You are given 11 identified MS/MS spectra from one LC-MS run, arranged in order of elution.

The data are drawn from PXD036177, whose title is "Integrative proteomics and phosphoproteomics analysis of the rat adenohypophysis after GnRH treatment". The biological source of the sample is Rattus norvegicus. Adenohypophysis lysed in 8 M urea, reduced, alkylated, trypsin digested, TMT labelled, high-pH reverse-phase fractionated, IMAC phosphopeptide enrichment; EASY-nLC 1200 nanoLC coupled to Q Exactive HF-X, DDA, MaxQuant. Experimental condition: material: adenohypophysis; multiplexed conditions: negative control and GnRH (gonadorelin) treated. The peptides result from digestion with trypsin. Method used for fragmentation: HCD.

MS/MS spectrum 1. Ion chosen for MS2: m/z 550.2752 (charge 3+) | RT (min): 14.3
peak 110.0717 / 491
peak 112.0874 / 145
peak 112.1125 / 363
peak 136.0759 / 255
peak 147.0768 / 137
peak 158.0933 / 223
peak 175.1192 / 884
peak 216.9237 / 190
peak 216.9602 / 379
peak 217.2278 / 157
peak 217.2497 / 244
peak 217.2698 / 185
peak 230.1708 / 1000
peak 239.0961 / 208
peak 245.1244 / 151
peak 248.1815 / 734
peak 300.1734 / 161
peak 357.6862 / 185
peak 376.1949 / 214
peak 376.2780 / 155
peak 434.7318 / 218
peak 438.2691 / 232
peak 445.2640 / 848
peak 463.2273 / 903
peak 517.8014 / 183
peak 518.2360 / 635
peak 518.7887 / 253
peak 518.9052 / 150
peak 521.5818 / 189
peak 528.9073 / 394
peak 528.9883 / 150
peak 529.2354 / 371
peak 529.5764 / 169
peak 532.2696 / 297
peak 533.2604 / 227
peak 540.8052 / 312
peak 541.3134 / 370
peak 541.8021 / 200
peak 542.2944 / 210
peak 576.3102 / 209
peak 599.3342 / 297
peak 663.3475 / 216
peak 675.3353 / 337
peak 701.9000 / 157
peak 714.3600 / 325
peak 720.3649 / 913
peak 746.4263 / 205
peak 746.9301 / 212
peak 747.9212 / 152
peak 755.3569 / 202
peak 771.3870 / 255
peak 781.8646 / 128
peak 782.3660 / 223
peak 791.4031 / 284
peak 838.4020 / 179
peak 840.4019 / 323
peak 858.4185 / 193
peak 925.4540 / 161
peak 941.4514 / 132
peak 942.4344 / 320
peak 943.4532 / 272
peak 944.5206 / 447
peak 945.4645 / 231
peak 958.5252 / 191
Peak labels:
* 175.12 = y1+ +R
* 376.19 = y4+ +SGG
* 463.23 = y5+ +S
* 576.31 = y6+ +I
* 663.35 = y7+ +S
* 720.36 = y8+ +G
* 791.40 = y9+ +A
* 445.26 = b3+ +[TMT6plex]-SAG
* 599.33 = b5+ +PG
* 714.36 = b6+ +D
* 771.39 = b7+ +G
* 858.42 = b8+ +S
* 158.09 = y1-NH3+
* 840.40 = b8-H2O+
* 112.09 = immonium R-NH3
* 230.17 = cleaved tag
Peptide: [TMT6plex]-SAGPGDGSAGSISSGGR, 99%

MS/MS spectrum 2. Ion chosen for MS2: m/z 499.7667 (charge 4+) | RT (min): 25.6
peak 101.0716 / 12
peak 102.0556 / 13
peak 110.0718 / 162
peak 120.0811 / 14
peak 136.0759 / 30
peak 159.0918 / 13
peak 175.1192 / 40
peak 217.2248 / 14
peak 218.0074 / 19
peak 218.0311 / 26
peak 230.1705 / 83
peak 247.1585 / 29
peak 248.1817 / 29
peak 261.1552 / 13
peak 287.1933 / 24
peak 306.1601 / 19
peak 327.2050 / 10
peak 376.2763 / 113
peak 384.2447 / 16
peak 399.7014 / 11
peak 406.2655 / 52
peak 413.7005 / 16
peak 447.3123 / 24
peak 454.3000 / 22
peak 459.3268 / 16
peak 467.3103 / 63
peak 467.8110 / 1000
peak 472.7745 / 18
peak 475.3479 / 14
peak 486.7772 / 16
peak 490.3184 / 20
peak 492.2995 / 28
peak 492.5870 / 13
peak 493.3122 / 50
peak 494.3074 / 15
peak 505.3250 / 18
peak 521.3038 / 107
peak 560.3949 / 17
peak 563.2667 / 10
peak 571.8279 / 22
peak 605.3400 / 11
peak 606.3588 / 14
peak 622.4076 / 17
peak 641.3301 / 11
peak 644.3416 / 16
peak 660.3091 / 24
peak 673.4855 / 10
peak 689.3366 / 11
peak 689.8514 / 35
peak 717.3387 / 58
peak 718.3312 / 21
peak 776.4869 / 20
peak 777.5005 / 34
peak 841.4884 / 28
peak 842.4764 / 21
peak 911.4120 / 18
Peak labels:
* 175.12 = y1+ +R
* 306.16 = y2+ +M
* 563.27 = y4+ +QE
* 660.31 = y5+ +P
* 717.34 = y6+ +G
* 911.41 = y8+ +GH
* 641.33 = y12++
* 689.85 = y13++ +P
* 492.59 = y14+++ +P
* 287.19 = b1+ +[TMT6plex]-G
* 384.24 = b2+ +P
* 521.30 = b3+ +H
* 261.16 = b3++
* 486.78 = b8++
* 571.83 = b10++ +LG
* 493.31 = a3+
* 101.07 = immonium Q
* 102.06 = immonium E
* 110.07 = immonium H
* 230.17 = cleaved tag
Peptide: [TMT6plex]-GPHPPSGLLGHGPQEMR, 99%

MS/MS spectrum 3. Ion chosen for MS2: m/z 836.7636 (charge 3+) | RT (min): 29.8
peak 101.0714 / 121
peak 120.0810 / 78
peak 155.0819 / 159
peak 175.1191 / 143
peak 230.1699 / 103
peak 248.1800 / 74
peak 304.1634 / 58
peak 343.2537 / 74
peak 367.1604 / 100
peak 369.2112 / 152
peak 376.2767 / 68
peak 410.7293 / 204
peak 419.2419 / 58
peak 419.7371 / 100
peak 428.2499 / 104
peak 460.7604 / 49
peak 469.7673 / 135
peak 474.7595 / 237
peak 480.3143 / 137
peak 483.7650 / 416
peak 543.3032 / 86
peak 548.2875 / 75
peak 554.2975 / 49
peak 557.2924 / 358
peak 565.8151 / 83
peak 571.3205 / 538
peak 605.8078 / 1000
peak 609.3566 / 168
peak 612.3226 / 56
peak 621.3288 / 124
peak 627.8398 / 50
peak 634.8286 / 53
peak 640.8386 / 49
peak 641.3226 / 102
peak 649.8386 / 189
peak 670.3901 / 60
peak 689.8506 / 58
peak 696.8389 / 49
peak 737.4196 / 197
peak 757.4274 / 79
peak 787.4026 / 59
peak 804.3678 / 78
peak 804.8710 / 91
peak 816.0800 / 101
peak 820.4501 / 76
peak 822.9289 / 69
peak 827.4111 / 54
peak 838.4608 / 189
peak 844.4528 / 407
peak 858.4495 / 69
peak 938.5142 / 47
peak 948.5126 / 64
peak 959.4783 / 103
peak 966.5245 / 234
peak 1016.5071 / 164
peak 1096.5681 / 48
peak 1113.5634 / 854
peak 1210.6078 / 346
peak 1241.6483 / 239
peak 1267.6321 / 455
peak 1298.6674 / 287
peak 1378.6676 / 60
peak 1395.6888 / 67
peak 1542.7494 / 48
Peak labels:
* 175.12 = y1+ +R
* 304.16 = y2+ +E
* 571.32 = y5+ +PAV
* 670.39 = y6+ +V
* 757.43 = y7+ +S
* 844.45 = y8+ +S
* 959.48 = y9+ +D
* 1016.51 = y10+ +G
* 1113.56 = y11+ +P
* 1210.61 = y12+ +P
* 605.81 = y12++
* 1267.63 = y13+ +G
* 1395.69 = y14+ +Q
* 1542.75 = y15+ +F
* 343.25 = b1+ +[TMT6plex]-L
* 480.31 = b2+ +H
* 609.36 = b3+ +E
* 737.42 = b4+ +Q
* 369.21 = b4++
* 838.46 = b5+ +T
* 419.74 = b5++
* 966.52 = b6+ +Q
* 483.77 = b6++
* 557.29 = b7++ +F
* 1241.65 = b8+ +Q
* 621.33 = b8++
* 1298.67 = b9+ +G
* 649.84 = b9++
* 554.30 = y5-NH3+
* 1378.67 = y14-NH3+
* 820.45 = b5-H2O+
* 410.73 = b5-H2O++
* 948.51 = b6-H2O+
* 474.76 = b6-H2O++
* 1096.57 = b7-NH3+
* 548.29 = b7-H2O++
* 612.32 = b8-H2O++
* 640.84 = b9-H2O++
* 641.32 = b9-NH3++
* 689.85 = b10-NH3++
* 155.08 = internal GP
* 367.16 = internal PPGD
* 101.07 = immonium Q
* 120.08 = immonium F
* 230.17 = cleaved tag
Peptide: [TMT6plex]-LHEQTQFQGPPGDSSVPAVER, 99%

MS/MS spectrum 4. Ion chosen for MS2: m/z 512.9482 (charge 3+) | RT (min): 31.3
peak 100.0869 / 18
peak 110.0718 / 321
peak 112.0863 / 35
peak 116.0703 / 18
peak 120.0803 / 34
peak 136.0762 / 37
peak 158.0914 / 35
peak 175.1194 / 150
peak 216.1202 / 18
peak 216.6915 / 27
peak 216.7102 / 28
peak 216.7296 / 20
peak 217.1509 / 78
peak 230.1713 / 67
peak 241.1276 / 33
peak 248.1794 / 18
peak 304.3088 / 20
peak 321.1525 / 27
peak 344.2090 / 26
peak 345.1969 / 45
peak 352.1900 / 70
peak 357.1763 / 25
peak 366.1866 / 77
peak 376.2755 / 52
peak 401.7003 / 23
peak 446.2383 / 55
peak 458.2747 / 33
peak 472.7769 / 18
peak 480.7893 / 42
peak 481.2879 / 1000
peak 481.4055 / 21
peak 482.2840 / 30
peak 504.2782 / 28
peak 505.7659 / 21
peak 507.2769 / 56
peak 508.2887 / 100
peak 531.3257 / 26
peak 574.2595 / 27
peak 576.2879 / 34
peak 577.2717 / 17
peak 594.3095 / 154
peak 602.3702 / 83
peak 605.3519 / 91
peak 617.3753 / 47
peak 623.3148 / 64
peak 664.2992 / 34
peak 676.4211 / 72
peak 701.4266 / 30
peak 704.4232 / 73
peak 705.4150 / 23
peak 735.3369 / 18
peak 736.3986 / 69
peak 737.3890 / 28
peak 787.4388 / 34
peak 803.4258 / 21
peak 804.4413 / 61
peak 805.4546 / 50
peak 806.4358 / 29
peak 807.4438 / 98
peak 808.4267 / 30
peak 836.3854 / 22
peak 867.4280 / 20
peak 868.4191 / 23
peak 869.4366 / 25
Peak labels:
* 175.12 = y1+ +R
* 446.24 = y4+ +PSS
* 577.27 = y5+ +M
* 664.30 = y6+ +S
* 735.34 = y7+ +A
* 836.39 = y8+ +T
* 531.33 = b3+ +[TMT6plex]-TSL
* 602.37 = b4+ +A
* 701.43 = b5+ +V
* 158.09 = y1-NH3+
* 507.28 = precursor-NH3+++
* 112.09 = immonium R-NH3
Peptide: [TMT6plex]-TSLAVTASMPSSR, 90%

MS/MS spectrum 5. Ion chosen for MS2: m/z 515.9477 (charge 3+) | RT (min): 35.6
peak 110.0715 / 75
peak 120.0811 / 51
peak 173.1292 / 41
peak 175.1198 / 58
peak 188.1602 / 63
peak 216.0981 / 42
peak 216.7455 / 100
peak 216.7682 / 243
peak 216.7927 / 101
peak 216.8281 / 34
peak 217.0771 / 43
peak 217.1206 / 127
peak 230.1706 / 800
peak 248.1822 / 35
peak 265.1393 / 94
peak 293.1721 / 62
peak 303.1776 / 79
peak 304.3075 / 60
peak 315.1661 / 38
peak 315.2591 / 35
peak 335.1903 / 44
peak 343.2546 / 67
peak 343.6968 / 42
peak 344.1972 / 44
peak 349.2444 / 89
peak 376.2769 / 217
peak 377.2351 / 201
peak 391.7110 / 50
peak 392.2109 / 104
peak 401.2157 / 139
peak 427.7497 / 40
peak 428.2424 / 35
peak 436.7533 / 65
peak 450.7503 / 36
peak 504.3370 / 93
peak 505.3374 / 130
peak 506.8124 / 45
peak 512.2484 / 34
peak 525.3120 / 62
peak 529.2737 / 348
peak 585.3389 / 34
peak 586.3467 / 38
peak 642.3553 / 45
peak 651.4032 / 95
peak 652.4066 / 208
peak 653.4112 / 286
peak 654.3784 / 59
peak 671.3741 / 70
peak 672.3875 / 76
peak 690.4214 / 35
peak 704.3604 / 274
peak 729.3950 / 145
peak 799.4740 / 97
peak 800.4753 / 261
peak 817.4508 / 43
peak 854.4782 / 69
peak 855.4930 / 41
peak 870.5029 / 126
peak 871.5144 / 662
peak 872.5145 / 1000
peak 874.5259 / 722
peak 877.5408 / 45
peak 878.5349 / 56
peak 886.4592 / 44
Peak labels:
* 175.12 = y1+ +R
* 303.18 = y2+ +Q
* 529.27 = y4+ +PE
* 265.14 = y4++
* 642.36 = y5+ +L
* 729.40 = y6+ +S
* 343.25 = b1+ +[TMT6plex]-L
* 704.36 = b5+
* 817.45 = b6+ +I
* 512.25 = y4-NH3+
* 886.46 = b7-H2O+
* 315.26 = a1+
* 230.17 = cleaved tag
Peptide: [TMT6plex]-LC[Carbamidomethyl]SGGISLPEQR, 90%

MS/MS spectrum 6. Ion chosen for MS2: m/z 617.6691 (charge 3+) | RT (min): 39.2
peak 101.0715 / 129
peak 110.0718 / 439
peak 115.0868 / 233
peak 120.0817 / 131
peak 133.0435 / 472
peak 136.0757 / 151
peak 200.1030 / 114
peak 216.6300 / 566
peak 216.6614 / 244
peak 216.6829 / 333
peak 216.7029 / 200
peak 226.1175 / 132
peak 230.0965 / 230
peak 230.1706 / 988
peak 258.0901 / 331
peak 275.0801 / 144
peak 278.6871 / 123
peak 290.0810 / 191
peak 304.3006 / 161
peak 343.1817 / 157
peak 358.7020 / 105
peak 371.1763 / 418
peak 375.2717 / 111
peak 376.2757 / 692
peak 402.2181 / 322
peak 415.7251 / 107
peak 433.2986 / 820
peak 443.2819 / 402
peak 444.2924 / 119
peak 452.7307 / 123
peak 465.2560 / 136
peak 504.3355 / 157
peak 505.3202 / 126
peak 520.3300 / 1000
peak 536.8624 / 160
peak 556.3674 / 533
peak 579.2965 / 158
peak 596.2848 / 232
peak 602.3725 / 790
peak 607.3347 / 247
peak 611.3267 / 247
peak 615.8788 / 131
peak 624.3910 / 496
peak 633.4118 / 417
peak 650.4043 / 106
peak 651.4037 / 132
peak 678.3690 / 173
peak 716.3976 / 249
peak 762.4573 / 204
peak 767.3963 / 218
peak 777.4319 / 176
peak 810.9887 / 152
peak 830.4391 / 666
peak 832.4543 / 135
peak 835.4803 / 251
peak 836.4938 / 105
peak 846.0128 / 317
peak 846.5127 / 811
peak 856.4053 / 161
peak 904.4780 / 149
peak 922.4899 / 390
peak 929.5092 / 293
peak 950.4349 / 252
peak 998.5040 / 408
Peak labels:
* 376.28 = y1+ +K[TMT6plex]
* 433.30 = y2+ +G
* 520.33 = y3+ +S
* 633.41 = y4+ +L
* 762.46 = y5+ +E
* 922.49 = y6+ +C[Carbamidomethyl]
* 443.28 = b3+ +[TMT6plex]-AAA
* 556.37 = b4+ +L
* 716.40 = b5+ +C[Carbamidomethyl]
* 830.44 = b6+ +N
* 929.51 = b7+ +V
* 904.48 = y6-H2O+
* 133.04 = immonium C(cam)
* 230.17 = cleaved tag
Peptide: [TMT6plex]-AAALC[Carbamidomethyl]NVC[Carbamidomethyl]ELSGK[TMT6plex], 99%

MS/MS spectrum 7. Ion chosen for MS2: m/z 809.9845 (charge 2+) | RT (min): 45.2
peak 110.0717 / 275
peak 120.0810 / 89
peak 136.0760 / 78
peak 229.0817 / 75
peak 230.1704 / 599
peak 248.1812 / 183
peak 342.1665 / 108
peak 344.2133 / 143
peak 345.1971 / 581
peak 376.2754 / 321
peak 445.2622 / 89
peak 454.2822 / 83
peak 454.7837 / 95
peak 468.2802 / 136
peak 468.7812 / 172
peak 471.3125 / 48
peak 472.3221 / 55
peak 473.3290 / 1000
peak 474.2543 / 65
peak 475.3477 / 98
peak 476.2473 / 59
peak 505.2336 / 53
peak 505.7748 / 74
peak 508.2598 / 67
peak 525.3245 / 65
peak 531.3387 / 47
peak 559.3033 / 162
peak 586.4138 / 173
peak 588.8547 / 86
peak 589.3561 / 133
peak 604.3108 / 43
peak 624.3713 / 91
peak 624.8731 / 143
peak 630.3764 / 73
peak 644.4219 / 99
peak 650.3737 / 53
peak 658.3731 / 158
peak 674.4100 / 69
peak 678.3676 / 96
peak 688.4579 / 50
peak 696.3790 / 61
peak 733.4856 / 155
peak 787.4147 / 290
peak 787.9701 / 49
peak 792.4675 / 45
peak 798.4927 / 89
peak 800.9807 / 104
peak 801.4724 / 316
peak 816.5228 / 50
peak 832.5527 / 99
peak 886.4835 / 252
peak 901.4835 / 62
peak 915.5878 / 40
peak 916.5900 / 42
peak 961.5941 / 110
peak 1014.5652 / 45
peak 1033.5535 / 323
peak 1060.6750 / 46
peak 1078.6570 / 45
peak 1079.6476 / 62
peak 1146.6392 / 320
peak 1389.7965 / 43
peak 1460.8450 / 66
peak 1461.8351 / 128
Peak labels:
* 376.28 = y1+ +K[TMT6plex]
* 473.33 = y2+ +P
* 586.41 = y3+ +L
* 733.49 = y4+ +F
* 832.55 = y5+ +V
* 961.59 = y6+ +E
* 344.21 = b1+ +[TMT6plex]-N
* 445.26 = b2+ +T
* 559.30 = b3+ +N
* 658.37 = b4+ +V
* 787.41 = b5+ +E
* 886.48 = b6+ +V
* 1033.55 = b7+ +F
* 1146.64 = b8+ +L
* 630.38 = a4+
* 800.98 = precursor-H2O++
* 801.47 = precursor-NH3++
* 120.08 = immonium F
* 230.17 = cleaved tag
Peptide: [TMT6plex]-NTNVEVFLPK[TMT6plex], 99%

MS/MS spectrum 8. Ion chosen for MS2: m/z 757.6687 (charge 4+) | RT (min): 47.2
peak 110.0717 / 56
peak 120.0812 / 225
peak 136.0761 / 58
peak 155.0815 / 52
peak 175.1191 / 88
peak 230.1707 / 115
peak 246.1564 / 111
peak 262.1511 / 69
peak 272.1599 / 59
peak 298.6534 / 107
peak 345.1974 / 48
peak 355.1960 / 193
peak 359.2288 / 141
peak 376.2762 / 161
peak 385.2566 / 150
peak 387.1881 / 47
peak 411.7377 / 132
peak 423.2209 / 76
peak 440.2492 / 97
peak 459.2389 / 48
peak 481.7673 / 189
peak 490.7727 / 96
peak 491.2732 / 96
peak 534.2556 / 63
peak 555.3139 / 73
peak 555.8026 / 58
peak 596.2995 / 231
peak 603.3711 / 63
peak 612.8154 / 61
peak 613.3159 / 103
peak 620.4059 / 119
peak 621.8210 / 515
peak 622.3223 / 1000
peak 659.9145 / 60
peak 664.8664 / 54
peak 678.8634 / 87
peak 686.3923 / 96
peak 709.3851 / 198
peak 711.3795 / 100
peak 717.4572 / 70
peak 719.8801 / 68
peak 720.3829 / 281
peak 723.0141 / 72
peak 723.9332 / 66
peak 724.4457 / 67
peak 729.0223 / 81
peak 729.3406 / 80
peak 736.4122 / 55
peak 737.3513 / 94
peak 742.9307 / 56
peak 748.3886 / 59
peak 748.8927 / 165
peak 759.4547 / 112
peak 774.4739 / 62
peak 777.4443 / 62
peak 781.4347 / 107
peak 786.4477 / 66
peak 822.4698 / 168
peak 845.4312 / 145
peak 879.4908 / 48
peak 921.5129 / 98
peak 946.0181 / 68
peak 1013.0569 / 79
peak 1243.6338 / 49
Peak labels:
* 175.12 = y1+ +R
* 246.16 = y2+ +A
* 845.43 = y9+
* 423.22 = y9++
* 686.39 = b8++
* 742.93 = b9++ +I
* 786.45 = b10++ +S
* 921.51 = b13++ +VGN
* 781.43 = y9-CH4SO+
* 719.88 = y15-H2O++
* 777.44 = b10-H2O++
* 230.17 = cleaved tag
Peptide: [TMT6plex]-LK[TMT6plex]PEC[Carbamidomethyl]LGDISVGNVLEPGAGAVM[Oxidation]AR, 90%

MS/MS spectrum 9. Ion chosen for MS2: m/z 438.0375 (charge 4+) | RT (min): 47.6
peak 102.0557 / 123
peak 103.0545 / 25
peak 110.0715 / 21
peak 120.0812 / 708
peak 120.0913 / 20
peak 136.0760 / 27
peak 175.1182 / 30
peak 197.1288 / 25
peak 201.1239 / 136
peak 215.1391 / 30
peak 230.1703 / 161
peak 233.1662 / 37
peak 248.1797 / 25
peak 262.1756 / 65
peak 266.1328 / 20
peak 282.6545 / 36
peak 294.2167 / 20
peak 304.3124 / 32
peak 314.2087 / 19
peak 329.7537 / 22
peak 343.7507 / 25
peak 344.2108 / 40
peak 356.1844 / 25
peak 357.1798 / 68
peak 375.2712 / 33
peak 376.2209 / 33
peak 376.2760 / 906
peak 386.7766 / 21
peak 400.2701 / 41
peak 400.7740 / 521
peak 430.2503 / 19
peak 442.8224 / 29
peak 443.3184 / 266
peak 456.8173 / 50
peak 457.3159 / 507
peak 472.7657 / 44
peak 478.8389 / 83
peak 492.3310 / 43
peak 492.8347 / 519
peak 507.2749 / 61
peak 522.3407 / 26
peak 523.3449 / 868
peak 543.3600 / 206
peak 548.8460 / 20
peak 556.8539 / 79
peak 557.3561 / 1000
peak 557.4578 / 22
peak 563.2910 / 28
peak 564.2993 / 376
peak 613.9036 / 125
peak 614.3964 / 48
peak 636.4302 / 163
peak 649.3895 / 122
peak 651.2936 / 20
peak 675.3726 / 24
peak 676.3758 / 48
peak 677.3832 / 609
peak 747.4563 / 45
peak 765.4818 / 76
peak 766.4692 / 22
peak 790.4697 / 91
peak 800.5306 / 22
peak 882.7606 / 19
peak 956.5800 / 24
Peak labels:
* 376.28 = y1+ +K[TMT6plex]
* 523.34 = y2+ +F
* 262.18 = y2++
* 636.43 = y3+ +L
* 294.22 = b1++ +[TMT6plex]-K[TMT6plex]
* 343.75 = b2++ +V
* 400.77 = b3++ +N
* 457.32 = b4++ +L
* 492.83 = b5++ +A
* 557.36 = b6++ +E
* 613.90 = b7++ +L
* 747.46 = y4-H2O+
* 548.85 = b6-NH3++
* 102.06 = immonium E
* 120.08 = immonium F
* 230.17 = cleaved tag
Peptide: [TMT6plex]-K[TMT6plex]VNLAELFK[TMT6plex], 99%

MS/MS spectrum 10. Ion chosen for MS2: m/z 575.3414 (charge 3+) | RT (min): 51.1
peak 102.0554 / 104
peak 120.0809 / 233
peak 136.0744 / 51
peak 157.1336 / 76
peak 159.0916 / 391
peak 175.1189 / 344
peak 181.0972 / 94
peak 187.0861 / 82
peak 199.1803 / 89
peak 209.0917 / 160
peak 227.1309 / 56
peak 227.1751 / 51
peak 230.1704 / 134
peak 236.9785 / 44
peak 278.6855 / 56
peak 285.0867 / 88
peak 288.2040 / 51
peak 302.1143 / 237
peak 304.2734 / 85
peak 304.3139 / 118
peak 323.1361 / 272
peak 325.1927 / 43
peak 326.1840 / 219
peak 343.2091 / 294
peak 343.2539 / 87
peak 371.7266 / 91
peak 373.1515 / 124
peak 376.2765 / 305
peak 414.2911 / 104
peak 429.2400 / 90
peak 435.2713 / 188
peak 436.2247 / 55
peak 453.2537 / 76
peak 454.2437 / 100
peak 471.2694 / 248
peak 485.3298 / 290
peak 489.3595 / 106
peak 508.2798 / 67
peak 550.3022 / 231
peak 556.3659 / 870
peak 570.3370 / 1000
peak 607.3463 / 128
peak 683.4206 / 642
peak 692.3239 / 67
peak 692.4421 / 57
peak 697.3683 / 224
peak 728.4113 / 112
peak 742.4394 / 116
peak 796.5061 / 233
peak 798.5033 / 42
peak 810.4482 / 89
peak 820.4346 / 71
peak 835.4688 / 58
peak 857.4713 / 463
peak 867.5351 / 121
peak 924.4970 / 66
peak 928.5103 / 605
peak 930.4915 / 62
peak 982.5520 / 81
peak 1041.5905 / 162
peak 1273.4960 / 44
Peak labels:
* 175.12 = y1+ +R
* 343.21 = y3+ +PA
* 471.27 = y4+ +Q
* 570.34 = y5+ +V
* 683.42 = y6+ +I
* 796.51 = y7+ +L
* 867.54 = y8+ +A
* 343.25 = b1+ +[TMT6plex]-L
* 414.29 = b2+ +A
* 485.33 = b3+ +A
* 556.37 = b4+ +A
* 742.44 = b5+ +W
* 857.47 = b6+ +D
* 928.51 = b7+ +A
* 1041.59 = b8+ +L
* 326.18 = y3-NH3+
* 453.25 = y4-H2O+
* 454.24 = y4-NH3+
* 199.18 = internal LI-CO
* 227.18 = internal LI
* 302.11 = internal WD
* 373.15 = internal AWD
* 159.09 = immonium W
* 230.17 = cleaved tag
Peptide: [TMT6plex]-LAAAWDALIVQPAR, 99%

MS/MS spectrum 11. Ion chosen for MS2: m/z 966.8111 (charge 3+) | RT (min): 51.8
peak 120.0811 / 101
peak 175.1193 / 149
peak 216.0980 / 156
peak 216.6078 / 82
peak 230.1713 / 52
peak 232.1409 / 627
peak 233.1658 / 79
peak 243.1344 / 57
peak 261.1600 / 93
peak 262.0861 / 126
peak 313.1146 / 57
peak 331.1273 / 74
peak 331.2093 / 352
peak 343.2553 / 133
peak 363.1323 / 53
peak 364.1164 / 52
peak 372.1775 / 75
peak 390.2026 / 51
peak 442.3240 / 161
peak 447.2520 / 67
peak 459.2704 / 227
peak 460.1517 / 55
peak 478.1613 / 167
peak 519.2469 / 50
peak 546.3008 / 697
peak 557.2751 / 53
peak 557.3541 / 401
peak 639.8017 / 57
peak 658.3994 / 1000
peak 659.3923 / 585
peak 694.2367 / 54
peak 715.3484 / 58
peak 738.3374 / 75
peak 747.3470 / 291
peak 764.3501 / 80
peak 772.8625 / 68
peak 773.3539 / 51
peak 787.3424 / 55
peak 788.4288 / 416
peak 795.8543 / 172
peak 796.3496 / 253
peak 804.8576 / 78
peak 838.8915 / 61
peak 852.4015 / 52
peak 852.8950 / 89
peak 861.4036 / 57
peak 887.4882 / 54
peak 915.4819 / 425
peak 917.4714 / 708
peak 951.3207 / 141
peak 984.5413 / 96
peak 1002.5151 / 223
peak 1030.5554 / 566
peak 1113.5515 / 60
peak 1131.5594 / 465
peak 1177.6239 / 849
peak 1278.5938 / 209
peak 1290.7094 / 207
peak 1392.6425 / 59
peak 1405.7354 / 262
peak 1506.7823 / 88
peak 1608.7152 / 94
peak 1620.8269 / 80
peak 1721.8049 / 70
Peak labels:
* 175.12 = y1+ +R
* 232.14 = y2+ +G
* 331.21 = y3+ +V
* 459.27 = y4+ +Q
* 546.30 = y5+ +S
* 788.43 = y7+ +EI
* 917.47 = y8+ +E
* 1030.56 = y9+ +L
* 1177.62 = y10+ +F
* 1290.71 = y11+ +I
* 1405.74 = y12+ +D
* 1506.78 = y13+ +T
* 1620.83 = y14+ +N
* 343.26 = b1+ +[TMT6plex]-I
* 442.32 = b2+ +V
* 557.35 = b3+ +D
* 658.40 = b4+ +T
* 915.48 = b6+ +PC[Carbamidomethyl]
* 1002.52 = b7+ +S
* 1131.56 = b8+ +E
* 1278.59 = b9+ +M[Oxidation]
* 1392.64 = b10+ +N
* 1608.72 = b12+ +TD
* 1721.80 = b13+ +I
* 1113.55 = b8-H2O+
* 887.49 = a6+
* 216.10 = internal NT
* 233.17 = internal IF-CO
* 243.13 = internal LE
* 261.16 = internal IF
* 262.09 = internal M[Oxidation]N
* 313.11 = internal NTD-H2O
* 331.13 = internal NTD
* 363.13 = internal M[Oxidation]NT
* 364.12 = internal SEM[Oxidation]
* 372.18 = internal LEE
* 390.20 = internal FLE
* 478.16 = internal SEM[Oxidation]N
* 519.25 = internal FLEE
* 120.08 = immonium F
* 230.17 = cleaved tag
Peptide: [TMT6plex]-IVDTPC[Carbamidomethyl]SEM[Oxidation]NTDIFLEEISQVGR, 99%